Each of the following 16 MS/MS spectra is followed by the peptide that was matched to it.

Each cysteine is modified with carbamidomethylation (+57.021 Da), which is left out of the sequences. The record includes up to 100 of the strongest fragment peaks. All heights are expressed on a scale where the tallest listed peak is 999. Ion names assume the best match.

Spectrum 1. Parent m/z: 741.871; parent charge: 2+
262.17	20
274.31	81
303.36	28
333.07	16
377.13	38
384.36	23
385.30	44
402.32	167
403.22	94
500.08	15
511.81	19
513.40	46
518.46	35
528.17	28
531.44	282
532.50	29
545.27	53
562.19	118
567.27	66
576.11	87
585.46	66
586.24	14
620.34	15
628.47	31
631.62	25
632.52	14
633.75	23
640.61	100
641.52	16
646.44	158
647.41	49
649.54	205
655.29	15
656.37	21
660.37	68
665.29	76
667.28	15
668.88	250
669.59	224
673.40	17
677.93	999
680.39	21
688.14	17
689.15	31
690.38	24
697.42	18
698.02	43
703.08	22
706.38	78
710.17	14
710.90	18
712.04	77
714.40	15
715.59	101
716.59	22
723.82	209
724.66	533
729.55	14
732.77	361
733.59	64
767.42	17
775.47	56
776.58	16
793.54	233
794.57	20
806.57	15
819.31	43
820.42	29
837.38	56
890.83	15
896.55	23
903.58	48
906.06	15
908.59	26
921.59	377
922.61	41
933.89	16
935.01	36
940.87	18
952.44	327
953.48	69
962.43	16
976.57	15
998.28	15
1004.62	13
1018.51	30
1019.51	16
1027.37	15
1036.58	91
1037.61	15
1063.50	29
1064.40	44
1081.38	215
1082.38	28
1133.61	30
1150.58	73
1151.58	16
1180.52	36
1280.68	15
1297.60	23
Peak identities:
303.36 y2 +RK
402.32 y3 +V
531.44 y4 +E
646.44 y5 +D
793.54 y6 +F
921.59 y7 +K
1036.58 y8 +D
1150.58 y9 +N
576.11 y9²⁺
1297.60 y10 +F
649.54 y10²⁺
706.38 y11²⁺ +N
562.19 b5
690.38 b6 +K
837.38 b7 +F
952.44 b8 +D
1081.38 b9 +E
1180.52 b10 +V
668.88 b11²⁺ +R
384.36 y3-H2O
385.30 y3-NH3
513.40 y4-H2O
628.47 y5-H2O
775.47 y6-H2O
903.58 y7-H2O
1018.51 y8-H2O
1133.61 y9-NH3
640.61 y10-H2O²⁺
545.27 b5-NH3
1063.50 b9-H2O
1064.40 b9-NH3
732.77 prec-H2O²⁺
532.50 y4 M+1
647.41 y5 M+1
776.58 y6-H2O M+1
794.57 y6 M+1
922.61 y7 M+1
953.48 b8 M+1
1037.61 y8 M+1
1082.38 b9 M+1
1151.58 y9 M+1
Match: ANFNDKFDEVRK
Match confidence: high, 99%
Share of listed intensity explained: 53% | Neutral mass: 1481.727 Da

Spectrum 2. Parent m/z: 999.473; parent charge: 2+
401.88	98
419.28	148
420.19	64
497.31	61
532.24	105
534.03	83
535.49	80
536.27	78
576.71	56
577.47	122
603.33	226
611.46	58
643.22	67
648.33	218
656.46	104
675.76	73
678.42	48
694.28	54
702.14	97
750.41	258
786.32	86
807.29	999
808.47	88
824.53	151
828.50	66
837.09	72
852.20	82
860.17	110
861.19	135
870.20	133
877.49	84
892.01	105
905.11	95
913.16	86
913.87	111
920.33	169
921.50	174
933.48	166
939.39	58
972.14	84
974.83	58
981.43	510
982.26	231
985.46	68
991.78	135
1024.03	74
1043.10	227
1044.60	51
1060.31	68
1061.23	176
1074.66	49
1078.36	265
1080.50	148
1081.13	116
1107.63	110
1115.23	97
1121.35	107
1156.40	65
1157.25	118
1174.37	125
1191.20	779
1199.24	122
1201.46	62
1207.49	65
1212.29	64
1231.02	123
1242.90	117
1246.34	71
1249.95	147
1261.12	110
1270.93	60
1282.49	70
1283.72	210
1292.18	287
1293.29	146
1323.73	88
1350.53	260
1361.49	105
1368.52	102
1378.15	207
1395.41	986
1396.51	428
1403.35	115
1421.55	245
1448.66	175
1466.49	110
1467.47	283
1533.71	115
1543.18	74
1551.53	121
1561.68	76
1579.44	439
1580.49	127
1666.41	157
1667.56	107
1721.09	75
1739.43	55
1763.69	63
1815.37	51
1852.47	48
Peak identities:
419.28 y4
532.24 y5 +I
603.33 y6 +A
750.41 y7 +F
807.29 y8 +G
920.33 y9 +L
1350.53 y13
675.76 y13²⁺
1421.55 y14 +A
648.33 b6
1078.36 b10
1191.20 b11 +L
1395.41 b13 +GF
1466.49 b14 +A
1579.44 b15 +I
1666.41 b16 +S
860.17 b8-H2O
861.19 b8-NH3
1060.31 b10-H2O
1061.23 b10-NH3
1174.37 b11-NH3
1561.68 b15-H2O
1763.69 b17-NH3
808.47 y8 M+1
1396.51 b13 M+1
1580.49 b15 M+1
1667.56 b16 M+1
Match: AFDNEATEEALGFAISNAK
Match confidence: high, 99%
Share of listed intensity explained: 46% | Organism: Oryza sativa | Neutral mass: 1996.931 Da

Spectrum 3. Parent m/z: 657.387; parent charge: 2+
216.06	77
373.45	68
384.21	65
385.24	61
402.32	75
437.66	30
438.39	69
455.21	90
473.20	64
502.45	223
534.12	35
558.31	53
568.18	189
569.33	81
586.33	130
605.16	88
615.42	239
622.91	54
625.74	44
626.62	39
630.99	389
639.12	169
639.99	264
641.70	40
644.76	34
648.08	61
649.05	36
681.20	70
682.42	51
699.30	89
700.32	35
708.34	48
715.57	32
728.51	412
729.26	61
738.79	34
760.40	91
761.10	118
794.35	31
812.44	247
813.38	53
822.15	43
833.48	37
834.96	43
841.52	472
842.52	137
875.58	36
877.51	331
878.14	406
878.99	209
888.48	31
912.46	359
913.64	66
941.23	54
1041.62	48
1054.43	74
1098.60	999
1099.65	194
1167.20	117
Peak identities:
502.45 y4
615.42 y5 +L
728.51 y6 +I
841.52 y7 +I
912.46 y8 +A
1041.62 y9 +E
1098.60 y10 +G
216.06 b2 +SQ
473.20 b5 +GEA
586.33 b6 +I
699.30 b7 +I
812.44 b8 +L
1054.43 b10 +EI
384.21 b4-H2O
455.21 b5-H2O
568.18 b6-H2O
794.35 b8-H2O
558.31 a6
569.33 b6-H2O M+1
700.32 b7 M+1
813.38 b8 M+1
842.52 y7 M+1
913.64 y8 M+1
1099.65 y10 M+1
Match: SQGEAIILEILK
Match confidence: high, 99%
Share of listed intensity explained: 57% | Neutral mass: 1312.759 Da

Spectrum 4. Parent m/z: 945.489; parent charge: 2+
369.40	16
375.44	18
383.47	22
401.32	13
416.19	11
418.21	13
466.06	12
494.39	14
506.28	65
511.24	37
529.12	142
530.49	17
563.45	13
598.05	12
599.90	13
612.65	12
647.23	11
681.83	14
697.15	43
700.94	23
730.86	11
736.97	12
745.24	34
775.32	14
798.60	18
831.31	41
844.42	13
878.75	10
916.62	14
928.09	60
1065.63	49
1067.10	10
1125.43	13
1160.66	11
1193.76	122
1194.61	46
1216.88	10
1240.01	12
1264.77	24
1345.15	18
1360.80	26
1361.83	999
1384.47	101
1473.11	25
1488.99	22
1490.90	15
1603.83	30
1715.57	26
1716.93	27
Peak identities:
506.28 y4
1193.76 y11
1264.77 y12 +A
1361.83 y13 +P
745.24 y14²⁺ +Q
831.31 y16²⁺ +TA
529.12 b5
697.15 b7 +PA
1384.47 b14
1715.57 b17 +AFL
511.24 b5-H2O
1194.61 y11 M+1
Match: IDTAQPAPDYAAAVAFLR
Match confidence: fairly high, 90%
Share of listed intensity explained: 72% | Organism: Oryza sativa | Neutral mass: 1888.963 Da

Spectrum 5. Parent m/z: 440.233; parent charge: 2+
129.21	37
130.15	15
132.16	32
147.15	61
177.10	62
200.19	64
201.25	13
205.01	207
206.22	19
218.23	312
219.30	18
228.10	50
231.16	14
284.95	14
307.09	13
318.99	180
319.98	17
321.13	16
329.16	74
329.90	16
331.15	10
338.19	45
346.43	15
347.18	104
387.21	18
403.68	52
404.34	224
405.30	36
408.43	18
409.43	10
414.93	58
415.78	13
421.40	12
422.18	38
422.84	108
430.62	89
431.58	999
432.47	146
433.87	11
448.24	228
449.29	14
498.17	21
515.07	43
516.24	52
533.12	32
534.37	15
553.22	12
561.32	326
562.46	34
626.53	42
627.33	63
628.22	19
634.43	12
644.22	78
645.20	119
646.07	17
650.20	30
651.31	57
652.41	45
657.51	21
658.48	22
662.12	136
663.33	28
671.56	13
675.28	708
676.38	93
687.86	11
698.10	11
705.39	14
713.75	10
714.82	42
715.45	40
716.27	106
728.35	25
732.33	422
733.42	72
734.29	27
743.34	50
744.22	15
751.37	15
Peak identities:
147.15 y1 +K
218.23 y2 +A
347.18 y3 +E
448.24 y4 +T
561.32 y5 +L
675.28 y6 +N
732.33 y7 +G
205.01 b2 +FG
318.99 b3 +N
533.12 b5 +LT
662.12 b6 +E
200.19 y2-H2O
516.24 b5-NH3
644.22 b6-H2O
645.20 b6-NH3
716.27 b7-NH3
177.10 a2
431.58 prec-H2O²⁺
449.29 y4 M+1
562.46 y5 M+1
646.07 b6-NH3 M+1
676.38 y6 M+1
Match: FGNLTEAK
Match confidence: high, 99%
Share of listed intensity explained: 68% | Organism: Oryza sativa | Neutral mass: 878.451 Da

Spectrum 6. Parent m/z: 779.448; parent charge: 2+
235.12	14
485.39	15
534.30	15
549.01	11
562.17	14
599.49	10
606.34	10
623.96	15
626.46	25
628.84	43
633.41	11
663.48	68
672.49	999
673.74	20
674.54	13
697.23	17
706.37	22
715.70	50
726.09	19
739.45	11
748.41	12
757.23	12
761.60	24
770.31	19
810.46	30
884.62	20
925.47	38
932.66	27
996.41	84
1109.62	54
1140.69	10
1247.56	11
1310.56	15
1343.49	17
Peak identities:
626.46 y6
810.46 y8 +AI
925.47 y9 +D
996.41 y10 +A
1109.62 y11 +L
672.49 y13²⁺ +PH
748.41 b7
932.66 b9 +AI
706.37 b14²⁺
663.48 y13-H2O²⁺
Match: TIPHLADAIHAAVTK
Match confidence: high, 99%
Share of listed intensity explained: 77% | Organism: Oryza sativa | Neutral mass: 1556.881 Da

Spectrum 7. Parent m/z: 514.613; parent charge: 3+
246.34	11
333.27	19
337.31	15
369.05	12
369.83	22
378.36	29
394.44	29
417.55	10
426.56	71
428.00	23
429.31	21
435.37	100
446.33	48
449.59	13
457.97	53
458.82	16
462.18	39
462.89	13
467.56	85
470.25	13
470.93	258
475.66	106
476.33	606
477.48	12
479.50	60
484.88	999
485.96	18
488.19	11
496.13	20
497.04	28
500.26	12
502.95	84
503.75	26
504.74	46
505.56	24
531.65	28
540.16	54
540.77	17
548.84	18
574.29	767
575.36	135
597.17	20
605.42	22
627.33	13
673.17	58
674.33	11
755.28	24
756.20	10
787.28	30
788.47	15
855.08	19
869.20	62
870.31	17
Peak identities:
446.33 y4
574.29 y6 +GA
673.17 y7 +V
787.28 y8 +N
755.28 b6
869.20 b7 +N
435.37 b7²⁺
484.88 b8²⁺ +V
605.42 b11²⁺ +GAL
470.93 y13-H2O³⁺
475.66 b8-H2O²⁺
575.36 y6 M+1
674.33 y7 M+1
756.20 b6 M+1
788.47 y8 M+1
870.31 b7 M+1
Match: IHNFDQNVGALSVK
Match confidence: high, 99%
Share of listed intensity explained: 62% | Organism: Oryza sativa | Neutral mass: 1540.817 Da

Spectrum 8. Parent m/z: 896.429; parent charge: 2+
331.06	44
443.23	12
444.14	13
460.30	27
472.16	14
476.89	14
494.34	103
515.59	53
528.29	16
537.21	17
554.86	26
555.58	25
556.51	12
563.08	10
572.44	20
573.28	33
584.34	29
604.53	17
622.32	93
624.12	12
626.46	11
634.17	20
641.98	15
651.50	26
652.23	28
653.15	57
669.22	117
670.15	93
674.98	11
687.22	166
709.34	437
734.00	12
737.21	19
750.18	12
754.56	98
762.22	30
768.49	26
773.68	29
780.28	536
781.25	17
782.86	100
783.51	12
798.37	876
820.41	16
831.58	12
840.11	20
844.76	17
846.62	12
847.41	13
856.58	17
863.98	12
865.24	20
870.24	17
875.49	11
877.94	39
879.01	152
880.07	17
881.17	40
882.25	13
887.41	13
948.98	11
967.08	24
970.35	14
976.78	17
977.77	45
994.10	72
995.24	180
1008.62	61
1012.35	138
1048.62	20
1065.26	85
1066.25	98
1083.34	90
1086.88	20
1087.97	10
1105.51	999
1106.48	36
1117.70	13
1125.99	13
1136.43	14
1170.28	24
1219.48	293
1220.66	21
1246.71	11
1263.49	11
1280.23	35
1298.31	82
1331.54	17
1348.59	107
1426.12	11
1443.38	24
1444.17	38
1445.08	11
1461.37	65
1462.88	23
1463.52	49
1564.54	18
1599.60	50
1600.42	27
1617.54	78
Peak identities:
331.06 y3 +GVR
494.34 y4 +Y
622.32 y5 +Q
709.34 y6 +S
780.28 y7 +A
1008.62 y9 +DI
1105.51 y10 +P
1219.48 y11 +N
1348.59 y12 +E
1463.52 y13 +D
782.86 y14²⁺ +T
573.28 b5
687.22 b6 +N
1012.35 b9 +PDI
1083.34 b10 +A
1170.28 b11 +S
1298.31 b12 +Q
1461.37 b13 +Y
1617.54 b15 +GV
762.22 y7-H2O
669.22 b6-H2O
881.17 b8-H2O
995.24 b9-NH3
1065.26 b10-H2O
1066.25 b10-NH3
1599.60 b15-H2O
781.25 y7 M+1
1106.48 y10 M+1
1220.66 y11 M+1
1600.42 b15-H2O M+1
Match: LNTDENPDIASQYGVR
Match confidence: high, 99%
Share of listed intensity explained: 62% | Organism: Oryza sativa | Neutral mass: 1790.843 Da

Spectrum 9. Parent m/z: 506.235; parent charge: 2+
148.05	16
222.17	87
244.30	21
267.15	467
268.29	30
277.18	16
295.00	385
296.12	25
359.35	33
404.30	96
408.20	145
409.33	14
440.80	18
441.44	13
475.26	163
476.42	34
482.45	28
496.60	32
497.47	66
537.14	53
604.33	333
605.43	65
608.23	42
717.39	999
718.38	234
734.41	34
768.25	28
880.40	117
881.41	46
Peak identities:
244.30 y2 +PK
404.30 y3 +C
475.26 y4 +A
604.33 y5 +E
717.39 y6 +L
359.35 y6²⁺
880.40 y7 +Y
295.00 b2 +MY
408.20 b3 +L
537.14 b4 +E
608.23 b5 +A
768.25 b6 +C
277.18 b2-H2O
267.15 a2
497.47 prec-H2O²⁺
409.33 b3 M+1
476.42 y4 M+1
605.43 y5 M+1
718.38 y6 M+1
881.41 y7 M+1
Match: MYLEACPK
Match confidence: high, 99%
Share of listed intensity explained: 92% | Neutral mass: 1010.455 Da

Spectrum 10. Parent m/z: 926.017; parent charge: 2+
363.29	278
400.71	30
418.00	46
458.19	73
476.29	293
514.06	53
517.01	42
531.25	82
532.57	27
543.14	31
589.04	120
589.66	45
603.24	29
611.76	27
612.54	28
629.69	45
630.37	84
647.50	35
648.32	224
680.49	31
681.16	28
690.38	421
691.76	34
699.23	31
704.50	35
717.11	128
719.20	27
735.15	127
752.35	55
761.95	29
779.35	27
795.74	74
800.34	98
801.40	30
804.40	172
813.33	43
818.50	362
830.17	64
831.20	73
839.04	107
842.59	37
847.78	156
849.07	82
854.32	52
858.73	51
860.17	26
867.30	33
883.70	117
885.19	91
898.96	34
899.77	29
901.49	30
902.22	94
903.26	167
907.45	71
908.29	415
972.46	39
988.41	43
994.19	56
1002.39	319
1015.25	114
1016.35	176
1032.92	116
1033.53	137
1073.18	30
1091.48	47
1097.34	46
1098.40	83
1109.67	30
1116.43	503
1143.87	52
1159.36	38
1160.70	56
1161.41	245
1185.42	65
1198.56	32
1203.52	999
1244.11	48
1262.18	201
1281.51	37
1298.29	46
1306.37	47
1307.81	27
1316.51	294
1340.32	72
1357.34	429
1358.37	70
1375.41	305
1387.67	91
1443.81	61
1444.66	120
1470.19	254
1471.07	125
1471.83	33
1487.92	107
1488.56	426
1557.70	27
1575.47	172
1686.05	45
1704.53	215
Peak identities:
363.29 y3 +SEK
476.29 y4 +L
589.04 y5 +I
690.38 y6 +T
818.50 y7 +Q
1002.39 y9 +AI
1116.43 y10 +N
1203.52 y11 +S
1316.51 y12 +L
1387.67 y13 +A
1444.66 y14 +G
804.40 y15²⁺ +Y
847.78 y16²⁺ +S
648.32 b7
735.15 b8 +S
849.07 b9 +N
1033.53 b11 +AI
1161.41 b12 +Q
1375.41 b14 +TI
1488.56 b15 +L
1575.47 b16 +S
1704.53 b17 +E
458.19 y4-H2O
800.34 y7-H2O
1098.40 y10-H2O
1185.42 y11-H2O
517.01 b6-H2O
717.11 b8-H2O
831.20 b9-H2O
902.22 b10-H2O
903.26 b10-NH3
1015.25 b11-H2O
1016.35 b11-NH3
1557.70 b16-H2O
801.40 y7-H2O M+1
Match: GVSYGALSNAIQTILSEK
Match confidence: high, 99%
Share of listed intensity explained: 63% | Organism: Oryza sativa | Neutral mass: 1850.019 Da

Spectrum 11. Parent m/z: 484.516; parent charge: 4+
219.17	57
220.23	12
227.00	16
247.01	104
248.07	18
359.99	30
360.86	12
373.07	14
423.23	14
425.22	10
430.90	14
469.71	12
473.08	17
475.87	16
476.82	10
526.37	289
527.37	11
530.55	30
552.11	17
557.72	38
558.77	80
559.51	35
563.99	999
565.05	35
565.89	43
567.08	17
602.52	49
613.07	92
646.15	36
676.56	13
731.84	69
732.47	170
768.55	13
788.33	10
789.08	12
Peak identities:
558.77 y11²⁺
602.52 y12²⁺ +S
646.15 y13²⁺ +S
731.84 y15²⁺ +GD
526.37 y16³⁺ +I
613.07 y18³⁺ +FL
247.01 b2 +VF
359.99 b3 +L
219.17 a2
563.99 b17³⁺ or y17³⁺
Match: VFLIGDSSGGNLVHHVGAR
Match confidence: high, 99%
Share of listed intensity explained: 75% | Neutral mass: 1934.035 Da

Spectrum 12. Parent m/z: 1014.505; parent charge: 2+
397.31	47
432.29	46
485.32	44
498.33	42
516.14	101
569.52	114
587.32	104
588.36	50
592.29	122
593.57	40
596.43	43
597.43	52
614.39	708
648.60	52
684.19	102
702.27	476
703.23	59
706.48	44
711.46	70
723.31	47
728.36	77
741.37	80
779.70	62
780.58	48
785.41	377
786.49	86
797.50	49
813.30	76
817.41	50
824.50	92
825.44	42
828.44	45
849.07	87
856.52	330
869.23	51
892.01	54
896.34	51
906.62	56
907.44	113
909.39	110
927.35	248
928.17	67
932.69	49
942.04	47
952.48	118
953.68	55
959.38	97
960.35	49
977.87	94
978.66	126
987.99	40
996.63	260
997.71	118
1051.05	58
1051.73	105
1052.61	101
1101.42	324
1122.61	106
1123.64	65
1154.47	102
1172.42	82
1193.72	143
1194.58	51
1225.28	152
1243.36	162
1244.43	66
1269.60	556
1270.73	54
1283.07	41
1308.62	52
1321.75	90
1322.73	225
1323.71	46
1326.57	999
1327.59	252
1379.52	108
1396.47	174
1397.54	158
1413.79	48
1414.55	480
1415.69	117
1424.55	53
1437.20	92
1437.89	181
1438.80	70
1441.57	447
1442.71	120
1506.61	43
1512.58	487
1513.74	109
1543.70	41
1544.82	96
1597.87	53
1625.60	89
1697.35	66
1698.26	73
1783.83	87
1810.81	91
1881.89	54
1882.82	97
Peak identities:
614.39 y6
728.36 y7 +N
785.41 y8 +G
1101.42 y12
1269.60 y14 +PA
1326.57 y15 +G
1441.57 y16 +D
1512.58 y17 +A
1625.60 y18 +L
813.30 y18²⁺
849.07 y19²⁺ +A
516.14 b5
587.32 b6 +A
702.27 b7 +D
1243.36 b14
1414.55 b16 +GN
1810.81 b20
1881.89 b21 +A
1308.62 y15-H2O
1424.55 y16-NH3
684.19 b7-H2O
741.37 b8-H2O
1396.47 b16-H2O
828.44 a9
856.52 y9 or b9
909.39 b10-H2O or y10-H2O
927.35 y10 or b10
1154.47 b13-H2O or y13-H2O
1172.42 b13 or y13
588.36 b6 M+1
703.23 b7 M+1
786.49 y8 M+1
1244.43 b14 M+1
1270.73 y14 M+1
1327.59 y15 M+1
1415.69 b16 M+1
1442.71 y16 M+1
1513.74 y17 M+1
Match: SPFALADGPASSAAGNPGEIAK
Match confidence: high, 99%
Share of listed intensity explained: 62% | Organism: Oryza sativa | Neutral mass: 2026.995 Da

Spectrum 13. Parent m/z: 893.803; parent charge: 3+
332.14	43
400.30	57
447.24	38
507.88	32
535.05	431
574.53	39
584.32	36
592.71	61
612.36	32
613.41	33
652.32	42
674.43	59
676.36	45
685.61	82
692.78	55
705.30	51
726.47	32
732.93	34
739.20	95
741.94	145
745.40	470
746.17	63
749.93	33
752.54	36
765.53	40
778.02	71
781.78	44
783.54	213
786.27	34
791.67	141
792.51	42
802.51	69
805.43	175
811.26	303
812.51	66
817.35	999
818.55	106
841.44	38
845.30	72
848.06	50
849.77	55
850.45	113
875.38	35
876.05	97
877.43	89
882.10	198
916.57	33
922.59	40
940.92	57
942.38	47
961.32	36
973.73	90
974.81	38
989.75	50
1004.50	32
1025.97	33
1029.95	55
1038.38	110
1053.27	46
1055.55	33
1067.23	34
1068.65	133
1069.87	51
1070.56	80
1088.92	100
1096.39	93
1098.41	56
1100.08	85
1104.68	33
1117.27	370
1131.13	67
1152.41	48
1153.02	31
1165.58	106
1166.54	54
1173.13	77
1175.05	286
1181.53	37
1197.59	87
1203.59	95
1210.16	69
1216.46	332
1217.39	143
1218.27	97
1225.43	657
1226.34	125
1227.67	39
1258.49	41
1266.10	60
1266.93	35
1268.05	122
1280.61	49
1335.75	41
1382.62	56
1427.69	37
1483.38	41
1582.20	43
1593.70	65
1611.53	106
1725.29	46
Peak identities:
1068.65 y10
535.05 y10²⁺
685.61 y12²⁺ +WD
741.94 y13²⁺ +L
791.67 y14²⁺ +V
916.57 y16²⁺ +HL
973.73 y17²⁺ +N
1038.38 y18²⁺ +E
1088.92 y19²⁺ +T
1117.27 y20²⁺ +G
745.40 y20³⁺
1175.05 y21²⁺ +D
783.54 y21³⁺
1225.43 y22²⁺ +T
817.35 y22³⁺
850.45 y23³⁺ +V
332.14 b3 +MVT
447.24 b4 +D
1098.41 b10
1197.59 b11 +V
1611.53 b14 +LWD
989.75 b17²⁺ +LRP
1131.13 b20²⁺ +LGL
1210.16 b22²⁺ +TG
811.26 y22-H2O³⁺
1593.70 b14-H2O
1070.56 a10
1165.58 y11-H2O or y21-H2O²⁺
Match: MVTDGTENHLVLWDLRPLGLTGNK
Match confidence: high, 99%
Share of listed intensity explained: 55% | Neutral mass: 2678.387 Da

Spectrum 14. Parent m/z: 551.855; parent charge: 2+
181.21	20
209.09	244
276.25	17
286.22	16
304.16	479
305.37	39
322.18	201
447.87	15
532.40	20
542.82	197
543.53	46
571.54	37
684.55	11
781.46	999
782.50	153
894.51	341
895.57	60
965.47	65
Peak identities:
571.54 y5
781.46 y7 +PL
894.51 y8 +L
965.47 y9 +A
209.09 b2 +HA
322.18 b3 +L
532.40 b5 +PL
304.16 b3-H2O
542.82 prec-H2O²⁺
782.50 y7 M+1
895.57 y8 M+1
Match: HALPLPSVLR
Match confidence: high, 99%
Share of listed intensity explained: 94% | Organism: Oryza sativa | Neutral mass: 1101.695 Da

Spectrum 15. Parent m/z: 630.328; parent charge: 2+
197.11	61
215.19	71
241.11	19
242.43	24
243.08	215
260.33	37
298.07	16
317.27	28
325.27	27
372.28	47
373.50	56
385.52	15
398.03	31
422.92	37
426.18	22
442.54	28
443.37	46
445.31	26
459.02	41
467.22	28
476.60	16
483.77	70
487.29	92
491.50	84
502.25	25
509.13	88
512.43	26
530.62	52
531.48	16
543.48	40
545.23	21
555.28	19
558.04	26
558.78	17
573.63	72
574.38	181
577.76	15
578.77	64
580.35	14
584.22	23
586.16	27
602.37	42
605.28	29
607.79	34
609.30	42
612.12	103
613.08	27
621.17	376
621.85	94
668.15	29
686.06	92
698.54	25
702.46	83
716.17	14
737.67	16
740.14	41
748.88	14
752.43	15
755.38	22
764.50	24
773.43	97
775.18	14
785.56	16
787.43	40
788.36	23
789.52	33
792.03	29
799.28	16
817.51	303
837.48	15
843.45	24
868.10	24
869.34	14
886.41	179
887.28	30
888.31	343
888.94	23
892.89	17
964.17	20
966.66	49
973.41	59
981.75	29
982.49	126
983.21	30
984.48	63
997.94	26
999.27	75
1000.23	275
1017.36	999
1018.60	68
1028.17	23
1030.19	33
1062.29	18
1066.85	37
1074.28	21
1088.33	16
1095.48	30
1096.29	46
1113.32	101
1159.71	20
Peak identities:
260.33 y2 +LK
487.29 y4 +NI
574.38 y5 +S
702.46 y6 +Q
817.51 y7 +D
888.31 y8 +A
1017.36 y9 +E
509.13 y9²⁺
243.08 b2 +LE
372.28 b3 +E
558.04 b5 +AD
686.06 b6 +Q
773.43 b7 +S
1000.23 b9 +NI
1113.32 b10 +L
668.15 b6-H2O
755.38 b7-H2O
982.49 b9-H2O
1095.48 b10-H2O
215.19 a2
621.17 prec-H2O²⁺
Match: LEEADQSNILK
Match confidence: high, 99%
Share of listed intensity explained: 57% | Organism: Oryza sativa | Neutral mass: 1258.641 Da

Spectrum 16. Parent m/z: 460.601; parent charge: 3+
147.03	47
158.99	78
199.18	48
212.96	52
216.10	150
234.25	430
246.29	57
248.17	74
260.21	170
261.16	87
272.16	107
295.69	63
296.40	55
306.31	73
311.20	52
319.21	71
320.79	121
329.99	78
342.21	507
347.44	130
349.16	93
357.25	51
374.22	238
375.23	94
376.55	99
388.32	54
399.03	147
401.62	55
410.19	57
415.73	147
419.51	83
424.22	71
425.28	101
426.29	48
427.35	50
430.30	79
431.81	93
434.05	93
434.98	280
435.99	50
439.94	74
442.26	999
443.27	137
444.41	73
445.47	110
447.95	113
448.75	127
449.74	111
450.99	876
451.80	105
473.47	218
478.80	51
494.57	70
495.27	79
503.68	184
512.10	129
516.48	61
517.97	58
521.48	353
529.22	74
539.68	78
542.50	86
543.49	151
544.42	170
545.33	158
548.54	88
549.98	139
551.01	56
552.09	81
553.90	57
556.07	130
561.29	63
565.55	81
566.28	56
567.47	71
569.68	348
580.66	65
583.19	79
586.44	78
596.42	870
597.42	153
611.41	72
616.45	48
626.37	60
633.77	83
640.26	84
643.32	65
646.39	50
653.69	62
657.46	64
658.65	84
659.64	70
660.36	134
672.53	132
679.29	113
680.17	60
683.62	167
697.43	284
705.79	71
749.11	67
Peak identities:
246.29 y2 +AR
374.22 y3 +Q
473.47 y4 +V
586.44 y5 +L
683.62 y6 +P
342.21 y6²⁺
434.98 y9²⁺ +AGG
640.26 b7
320.79 b7²⁺
697.43 b8 +G
349.16 b8²⁺
Match: QAQALAGGPLVQAR
Match confidence: high, 99%
Share of listed intensity explained: 16% | Neutral mass: 1378.781 Da

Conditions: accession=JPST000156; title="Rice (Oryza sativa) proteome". Species: Oryza sativa. Proteins were subjected to digestion with trypsin. Analysis was carried out on LTQ Orbitrap. The fragment scans are low resolution (about ±0.5 m/z).